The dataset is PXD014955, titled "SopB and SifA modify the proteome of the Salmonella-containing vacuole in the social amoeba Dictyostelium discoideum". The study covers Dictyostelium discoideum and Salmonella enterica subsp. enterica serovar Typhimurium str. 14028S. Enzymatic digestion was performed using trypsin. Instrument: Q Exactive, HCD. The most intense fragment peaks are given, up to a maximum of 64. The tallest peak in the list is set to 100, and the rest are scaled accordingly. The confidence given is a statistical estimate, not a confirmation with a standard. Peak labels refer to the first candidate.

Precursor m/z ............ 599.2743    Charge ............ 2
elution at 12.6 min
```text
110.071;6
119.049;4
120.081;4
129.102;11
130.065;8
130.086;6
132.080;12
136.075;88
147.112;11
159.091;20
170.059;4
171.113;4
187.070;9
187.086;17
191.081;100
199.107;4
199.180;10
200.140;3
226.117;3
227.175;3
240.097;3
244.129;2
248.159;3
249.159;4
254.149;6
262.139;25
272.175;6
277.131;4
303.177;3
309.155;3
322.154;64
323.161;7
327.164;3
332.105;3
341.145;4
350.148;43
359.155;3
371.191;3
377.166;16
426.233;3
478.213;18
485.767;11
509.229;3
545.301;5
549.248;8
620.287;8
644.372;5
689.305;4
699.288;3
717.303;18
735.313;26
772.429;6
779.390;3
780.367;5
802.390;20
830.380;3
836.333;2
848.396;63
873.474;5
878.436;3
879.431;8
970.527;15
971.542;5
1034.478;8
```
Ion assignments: [(147.11, "y1"), (262.14, "y2"), (377.17, "y3"), (478.21, "y4"), (549.25, "y5"), (620.29, "y6"), (735.31, "y7"), (848.40, "y8"), (1034.48, "y9"), (350.15, "b2"), (129.10, "y1-H2O"), (130.09, "y1-NH3"), (244.13, "y2-H2O"), (359.16, "y3-H2O"), (717.30, "y7-H2O"), (830.38, "y8-H2O"), (509.23, "y9-NH3++"), (322.15, "a2"), (187.07, "int. S(+27.99)A"), (332.11, "int. TDD"), (371.19, "int. LS(+27.99)AA"), (136.08, "immonium Y"), (159.09, "immonium W")]
Proposed peptides:
1. YWLS(+27.99)AATDDK (confidence 90%)
Modified residues: formylation on S4
Precursor mass error: -0.8 ppm
Matched intensity: 58%
Protein match: Small ribosomal subunit protein RACK1 (gpbB, P46800)
Location: 252-261